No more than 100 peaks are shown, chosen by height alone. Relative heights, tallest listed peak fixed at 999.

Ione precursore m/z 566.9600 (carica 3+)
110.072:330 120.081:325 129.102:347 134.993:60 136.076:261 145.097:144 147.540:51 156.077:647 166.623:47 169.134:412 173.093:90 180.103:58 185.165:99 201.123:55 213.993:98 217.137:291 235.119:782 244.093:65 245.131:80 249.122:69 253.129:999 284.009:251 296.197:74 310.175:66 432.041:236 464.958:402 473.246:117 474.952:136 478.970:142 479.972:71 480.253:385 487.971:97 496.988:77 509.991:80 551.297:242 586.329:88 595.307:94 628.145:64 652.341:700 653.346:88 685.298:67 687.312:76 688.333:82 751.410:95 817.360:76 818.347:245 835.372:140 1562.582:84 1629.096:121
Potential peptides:
* LMNESLM(+15.99)LVTALNPH	highly likely
Molecular formula: C73H123N19O23S2 | Calculated mass: 1697.8481 Da | Error: +5.9 ppm | Share of listed intensity explained: 57% | Bond coverage: 9 of 14 | Organism: Homo sapiens | Order not shown by the fragments: L1-M2, N3-L6, L12-N13
Identified fragments: 156.077 (y1 +H), 253.129 (y2 +P), 480.253 (y4 +LN), 551.297 (y5 +A), 652.341 (y6 +T), 751.410 (y7 +V), 245.131 (b2 +LM), 688.333 (b6), 835.372 (b7 +M(+15.99)), 235.119 (y2-H2O), 817.360 (b7-H2O), 818.347 (b7-NH3), 217.137 (a2), 145.097 (internal-TA-CO), 173.093 (internal-TA), 201.123 (internal-SL), 244.093 (internal-NE), 110.072 (H immonium), 653.346 (y6 isotope)

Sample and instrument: The material is from Homo sapiens. Fragmentation by HCD.